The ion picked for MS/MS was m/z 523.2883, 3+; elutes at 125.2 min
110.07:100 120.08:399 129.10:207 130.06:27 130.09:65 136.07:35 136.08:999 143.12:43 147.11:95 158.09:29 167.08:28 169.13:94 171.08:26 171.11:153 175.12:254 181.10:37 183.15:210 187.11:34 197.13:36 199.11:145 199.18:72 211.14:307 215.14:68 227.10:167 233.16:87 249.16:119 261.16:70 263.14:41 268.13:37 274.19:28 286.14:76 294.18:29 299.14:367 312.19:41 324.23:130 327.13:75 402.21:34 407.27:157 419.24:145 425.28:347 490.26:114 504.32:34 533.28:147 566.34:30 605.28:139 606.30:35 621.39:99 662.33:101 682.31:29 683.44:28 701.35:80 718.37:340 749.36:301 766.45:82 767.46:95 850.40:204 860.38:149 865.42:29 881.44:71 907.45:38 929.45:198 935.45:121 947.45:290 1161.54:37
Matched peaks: y(1) (175.12), y(3) (419.24), y(4) (533.28), y(5) (662.33), y(6) (749.36), y(7) (850.40), y(8) (947.45), b(2) (211.14), b(3) (324.23), b(4) (425.28), b(6) (621.39), y(1)-NH3 (158.09), y(3)-NH3 (402.21), y(8)-H2O (929.45), b(4)-H2O (407.27), b(5)-H2O (504.32), a(2) (183.15), internal-PV-CO (169.13), internal-TP-CO (171.11), internal-TP-H2O (181.10), internal-PV (197.13), internal-TP (199.11), internal-IT (215.14), internal-PTS-H2O (268.13), internal-PTS (286.14), internal-PVP (294.18), internal-ITP (312.19), immonium F (120.08)
What it could be:
* PLITPVPTSENPFR (99%)
Modified residues: none
Elemental formula: C72H114N18O21
Theoretical neutral mass: 1566.8406 Da
Error: +1.6 ppm
Bond coverage: 10 of 13
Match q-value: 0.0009
Cleavage: one end was not made by the enzyme
Residues whose order the peaks leave open: P1-L2, P5-V6, P12-F13

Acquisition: Derived from Mus musculus. Sample conditions: material: whole brain lysate immunoprecipitate; treatment: anti-Gαo IP, GDP; dose: 100 µM nucleotide; extract: gel plug in-gel tryptic digest. The digesting enzyme was trypsin. The peptides were measured on Q Exactive Plus.